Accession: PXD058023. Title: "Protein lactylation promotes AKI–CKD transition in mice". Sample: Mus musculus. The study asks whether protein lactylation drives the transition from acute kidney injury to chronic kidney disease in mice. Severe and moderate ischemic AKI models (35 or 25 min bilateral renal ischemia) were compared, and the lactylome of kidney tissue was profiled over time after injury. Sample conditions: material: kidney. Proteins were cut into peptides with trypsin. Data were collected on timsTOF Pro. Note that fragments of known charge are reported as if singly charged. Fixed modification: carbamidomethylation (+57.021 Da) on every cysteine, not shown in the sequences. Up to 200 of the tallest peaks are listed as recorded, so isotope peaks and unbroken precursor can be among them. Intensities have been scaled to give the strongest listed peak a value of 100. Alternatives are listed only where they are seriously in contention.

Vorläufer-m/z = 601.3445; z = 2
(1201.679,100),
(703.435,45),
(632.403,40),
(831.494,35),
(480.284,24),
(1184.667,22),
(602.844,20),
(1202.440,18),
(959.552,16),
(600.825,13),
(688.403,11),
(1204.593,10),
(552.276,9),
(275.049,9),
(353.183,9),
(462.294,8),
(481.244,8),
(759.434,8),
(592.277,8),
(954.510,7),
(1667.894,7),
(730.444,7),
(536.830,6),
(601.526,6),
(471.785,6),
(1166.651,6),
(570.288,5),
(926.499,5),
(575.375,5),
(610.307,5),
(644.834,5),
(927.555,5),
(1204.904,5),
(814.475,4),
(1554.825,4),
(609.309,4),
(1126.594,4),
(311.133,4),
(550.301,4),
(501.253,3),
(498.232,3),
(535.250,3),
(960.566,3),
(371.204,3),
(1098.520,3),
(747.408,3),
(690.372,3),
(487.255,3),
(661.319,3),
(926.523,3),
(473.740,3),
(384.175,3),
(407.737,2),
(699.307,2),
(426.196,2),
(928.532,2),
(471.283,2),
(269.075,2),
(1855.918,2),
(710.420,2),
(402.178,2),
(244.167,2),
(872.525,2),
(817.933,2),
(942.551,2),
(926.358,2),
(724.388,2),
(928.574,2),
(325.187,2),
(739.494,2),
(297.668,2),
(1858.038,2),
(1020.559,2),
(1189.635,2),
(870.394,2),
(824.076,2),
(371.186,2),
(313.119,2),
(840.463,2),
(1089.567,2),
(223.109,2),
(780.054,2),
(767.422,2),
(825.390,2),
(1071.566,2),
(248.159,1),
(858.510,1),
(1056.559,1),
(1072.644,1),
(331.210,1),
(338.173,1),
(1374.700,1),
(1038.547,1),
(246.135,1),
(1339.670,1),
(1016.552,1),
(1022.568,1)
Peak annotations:
  248.159 y2 +TK
  462.294 y3 +K[hydroxyisobutyryl]
  575.375 y4 +L
  632.403 y5 +G
  703.435 y6 +A
  831.494 y7 +Q
  959.552 y8 +Q
  480.284 y8++
  1072.644 y9 +L
  536.830 y9++
  371.186 b3 +ELQ
  570.288 b5 +QA
  954.510 b8 +GLK[hydroxyisobutyryl]
  814.475 y7-NH3
  407.737 y7-NH3++
  471.283 y8-H2O++
  353.183 b3-H2O
  481.244 b4-H2O
  552.276 b5-H2O
  609.309 b6-H2O
  1038.547 b9-NH3
  1201.679 p
Best match: ELQQAGLK[hydroxyisobutyryl]TK, 85%
Modifications: hydroxyisobutyrylation on K8
Backbone bonds with an ion: 8 of 9
Neutral mass: 1200.674 Da